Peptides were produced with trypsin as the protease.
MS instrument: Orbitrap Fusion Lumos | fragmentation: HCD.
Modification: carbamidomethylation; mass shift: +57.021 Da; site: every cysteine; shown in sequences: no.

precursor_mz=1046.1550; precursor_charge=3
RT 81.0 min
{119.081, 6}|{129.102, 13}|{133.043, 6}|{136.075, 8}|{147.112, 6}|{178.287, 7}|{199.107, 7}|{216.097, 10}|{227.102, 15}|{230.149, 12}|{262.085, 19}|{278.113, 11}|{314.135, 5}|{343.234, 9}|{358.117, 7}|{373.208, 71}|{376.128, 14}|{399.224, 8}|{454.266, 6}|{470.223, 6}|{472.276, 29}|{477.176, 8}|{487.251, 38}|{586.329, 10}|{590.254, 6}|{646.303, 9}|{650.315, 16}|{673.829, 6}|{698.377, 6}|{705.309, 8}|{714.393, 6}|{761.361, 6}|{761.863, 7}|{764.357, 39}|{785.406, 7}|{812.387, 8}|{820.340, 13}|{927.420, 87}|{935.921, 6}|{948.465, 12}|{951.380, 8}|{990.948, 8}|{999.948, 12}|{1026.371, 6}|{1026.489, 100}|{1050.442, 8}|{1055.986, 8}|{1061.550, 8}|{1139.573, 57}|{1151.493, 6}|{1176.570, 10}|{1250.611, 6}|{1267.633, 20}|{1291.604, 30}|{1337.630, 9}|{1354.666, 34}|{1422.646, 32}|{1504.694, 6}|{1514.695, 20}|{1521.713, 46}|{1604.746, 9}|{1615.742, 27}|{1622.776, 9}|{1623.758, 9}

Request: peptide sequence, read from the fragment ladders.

The neutral mass calculated from the precursor m/z 1046.1550 and charge 3+ is 3135.443 Da.

In the y series, reading runs from the C-terminus and begins at water plus a proton (19.018):
y1 147.112: +128.094 = K
y3 373.208: +226.096 = tentatively E + P, order unknown
y4 487.251: +114.043 = N
y5 650.315: +163.064 = Y
y6 764.357: +114.042 = N
y7 927.420: +163.063 = Y
y8 1026.489: +99.069 = V
y9 1139.573: +113.084 = L/I
y10 1267.633: +128.060 = Q
y11 1354.666: +87.033 = S
y12 1514.695: +160.029 = C(+57.02)
y13 1615.742: +101.047 = T
From: last y ion; to: whole peptide (MH+); difference: 1520.71 = a gap (residues unknown)

The b series is read from the N-terminus and starts from a proton (1.007):
b2 230.149: +229.142 = tentatively K + T, order unknown
b3 343.234: +113.085 = L/I
b4 472.276: +129.042 = E
b6 698.377: +226.101 = tentatively E + P, order unknown
b7 785.406: +87.029 = S
b8 948.465: +163.059 = Y
b9 1061.550: +113.085 = L/I
b10 1176.570: +115.020 = D
b11 1291.604: +115.034 = D
b12 1422.646: +131.042 = M
b13 1521.713: +99.067 = V

That gives <229.142>LE<226.101>SYLDDMVTCSQLVYNYN<226.096>K; these steps do not settle the rest. Read L as L or I.

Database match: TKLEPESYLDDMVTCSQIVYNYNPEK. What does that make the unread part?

Gap 229.142 -> TK (229.143)
Gap 226.101 -> PE (226.095)
Gap 226.096 -> PE (226.095)
Its calculated mass is 3135.442 Da, and the precursor gives 3135.443.

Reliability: 99%
What each peak is: {"y1-H2O": 129.102, "Imm-C(cam)": 133.043, "Imm-Y": 136.075, "y1": 147.112, "int EP-CO": 199.107, "int SQ": 216.097, "int EP": 227.102, "b2": 230.149, "int TC": 262.085, "int YN": 278.113, "int PES": 314.135, "b3": 343.234, "int CSQ-H2O": 358.117, "y3": 373.208, "int CSQ": 376.128, "b4-H2O": 454.266, "y4-NH3": 470.223, "b4": 472.276, "int TCSQ": 477.176, "y4": 487.251, "b11^2+": 646.303, "y5": 650.315, "b6": 698.377, "int PESYLD": 705.309, "b13^2+": 761.361, "b13^2+ M+1": 761.863, "y6": 764.357, "b7": 785.406, "y7": 927.420, "b8": 948.465, "y8": 1026.489, "b18^2+": 1055.986, "b9": 1061.550, "y9": 1139.573, "b10": 1176.570, "y10-NH3": 1250.611, "y10": 1267.633, "b11": 1291.604, "y11-NH3": 1337.630, "y11": 1354.666, "b12": 1422.646, "b13-NH3": 1504.694, "y12": 1514.695, "b13": 1521.713, "b14-H2O": 1604.746, "y13": 1615.742}